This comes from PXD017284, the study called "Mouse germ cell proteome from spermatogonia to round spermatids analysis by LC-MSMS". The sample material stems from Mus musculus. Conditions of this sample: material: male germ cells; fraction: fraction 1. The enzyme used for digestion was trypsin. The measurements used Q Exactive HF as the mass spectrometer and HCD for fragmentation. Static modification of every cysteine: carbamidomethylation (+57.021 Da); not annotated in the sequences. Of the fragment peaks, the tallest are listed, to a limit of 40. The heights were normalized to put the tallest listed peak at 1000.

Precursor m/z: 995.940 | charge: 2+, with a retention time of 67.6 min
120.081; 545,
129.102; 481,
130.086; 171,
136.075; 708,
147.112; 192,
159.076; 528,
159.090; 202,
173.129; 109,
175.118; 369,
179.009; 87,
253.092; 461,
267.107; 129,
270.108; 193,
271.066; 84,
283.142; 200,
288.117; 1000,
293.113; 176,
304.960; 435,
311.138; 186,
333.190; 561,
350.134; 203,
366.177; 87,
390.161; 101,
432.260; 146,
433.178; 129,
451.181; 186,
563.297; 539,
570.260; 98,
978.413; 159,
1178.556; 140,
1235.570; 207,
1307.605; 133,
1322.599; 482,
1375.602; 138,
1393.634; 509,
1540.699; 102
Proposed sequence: TGEYFASGGSDEQVMVWK
Match confidence: near certain
Mods: none
Elemental formula: C88H127N21O30S
Matched intensity: 75%
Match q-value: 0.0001
Measured neutral mass: 1989.865 Da
Stretches of unproven order: T1-G2, G9-V14
Explained peaks:
120.081; 545 immonium F,
129.102; 481 y1-H2O,
130.086; 171 y1-NH3,
136.075; 708 immonium Y,
147.112; 192 y1,
159.076; 528 b2,
159.090; 202 immonium W,
173.129; 109 none,
175.118; 369 none,
179.009; 87 none,
253.092; 461 none,
267.107; 129 none,
270.108; 193 b3-H2O,
271.066; 84 none,
283.142; 200 int(YF-CO),
288.117; 1000 b3,
293.113; 176 int(EY),
304.960; 435 none,
311.138; 186 int(YF),
333.190; 561 y2,
350.134; 203 int(GEY),
366.177; 87 none,
390.161; 101 none,
432.260; 146 y3,
433.178; 129 none,
451.181; 186 b4,
563.297; 539 y4,
570.260; 98 none,
978.413; 159 none,
1178.556; 140 y10,
1235.570; 207 y11,
1307.605; 133 none,
1322.599; 482 y12,
1375.602; 138 none,
1393.634; 509 y13,
1540.699; 102 y14